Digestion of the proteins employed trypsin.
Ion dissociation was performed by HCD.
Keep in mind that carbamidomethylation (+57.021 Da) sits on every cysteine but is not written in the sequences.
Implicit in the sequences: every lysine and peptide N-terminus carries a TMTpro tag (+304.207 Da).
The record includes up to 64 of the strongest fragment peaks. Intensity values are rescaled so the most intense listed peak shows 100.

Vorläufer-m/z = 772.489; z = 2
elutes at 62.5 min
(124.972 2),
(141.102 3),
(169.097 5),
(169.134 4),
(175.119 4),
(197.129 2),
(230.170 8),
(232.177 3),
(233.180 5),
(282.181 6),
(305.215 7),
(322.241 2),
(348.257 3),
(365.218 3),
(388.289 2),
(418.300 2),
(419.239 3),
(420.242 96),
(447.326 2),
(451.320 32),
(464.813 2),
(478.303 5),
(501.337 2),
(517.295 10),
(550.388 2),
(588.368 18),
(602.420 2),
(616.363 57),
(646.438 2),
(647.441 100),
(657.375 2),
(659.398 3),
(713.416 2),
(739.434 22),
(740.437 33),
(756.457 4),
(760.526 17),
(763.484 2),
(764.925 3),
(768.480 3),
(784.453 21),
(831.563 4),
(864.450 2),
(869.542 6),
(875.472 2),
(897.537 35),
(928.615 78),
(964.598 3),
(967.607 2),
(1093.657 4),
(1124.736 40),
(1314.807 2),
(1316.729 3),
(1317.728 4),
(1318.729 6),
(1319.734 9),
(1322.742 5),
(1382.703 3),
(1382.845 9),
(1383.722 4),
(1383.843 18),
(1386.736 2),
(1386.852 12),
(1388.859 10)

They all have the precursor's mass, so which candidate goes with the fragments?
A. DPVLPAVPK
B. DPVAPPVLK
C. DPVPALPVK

DPVPALPVK, candidate C.

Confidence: very strong, 99%
Fragment ions: 451.320: y1, 550.388: y2, 647.441: y3, 760.526: y4, 831.563: y5, 928.615: y6, 464.813: y6(2+), 1124.736: y8, 420.242: b1, 517.295: b2, 616.363: b3, 713.416: b4, 784.453: b5, 897.537: b6, 1093.657: b8, 588.368: a3, 756.457: a5, 869.542: a6, 763.484: prec-H2O(2+), 141.102: int(PA-CO), 169.097: int(PA), 169.134: int(PV-CO), 197.129: int(PV), 282.181: int(PAL), 365.218: int(PVPA), 478.303: int(PVPAL), 305.215: cleaved tag